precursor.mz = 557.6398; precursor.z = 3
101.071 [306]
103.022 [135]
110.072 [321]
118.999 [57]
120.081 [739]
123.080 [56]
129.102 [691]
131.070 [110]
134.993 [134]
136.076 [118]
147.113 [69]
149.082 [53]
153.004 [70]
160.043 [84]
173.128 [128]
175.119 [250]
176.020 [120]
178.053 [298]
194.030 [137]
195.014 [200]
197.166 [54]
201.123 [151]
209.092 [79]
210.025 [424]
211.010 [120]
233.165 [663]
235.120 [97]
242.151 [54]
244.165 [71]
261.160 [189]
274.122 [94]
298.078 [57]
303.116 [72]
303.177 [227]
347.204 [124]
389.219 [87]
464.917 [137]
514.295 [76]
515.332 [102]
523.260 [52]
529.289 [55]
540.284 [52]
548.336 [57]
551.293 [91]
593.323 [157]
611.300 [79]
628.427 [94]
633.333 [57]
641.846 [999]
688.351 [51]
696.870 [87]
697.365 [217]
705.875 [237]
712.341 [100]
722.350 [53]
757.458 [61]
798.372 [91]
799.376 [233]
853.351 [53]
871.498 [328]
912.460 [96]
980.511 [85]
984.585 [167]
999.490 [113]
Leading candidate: FIQPGAEQLRVEQR, 0.90
Chemical formula: C73H119N23O22 | Monoisotopic mass: 1669.8900 Da | Matched intensity: 40% | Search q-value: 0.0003 | Protein: Glutamine rich 2 (Qrich2, A0A140LIY9) | Residues: 540-553 | Protein's organism: Mus musculus | Stretches of unproven order: F1-I2, G5-A6, E7-E12
What each peak is: y11++ = 641.846, F immonium = 120.081, a2+ = 233.165, Q immonium = 101.071, y1+ = 175.119, y12++ = 705.875, y2+ = 303.177, y12-NH3++ = 697.365, b2+ = 261.160, y10++ = 593.323, b3+ = 389.219, y12-H2O++ = 696.870, y11-NH3++ = 633.333, y8++ = 529.289

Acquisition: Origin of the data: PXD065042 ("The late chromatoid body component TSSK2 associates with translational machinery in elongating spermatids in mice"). The sample was taken from Mus musculus. Recorded for this sample: strain: C57BL/6; material: testis lysate; treatment: anti-TSSK2 immunoprecipitation; extract: co-immunoprecipitation on Protein G beads. Protein digestion was performed with trypsin. Acquired on Q Exactive HF with HCD.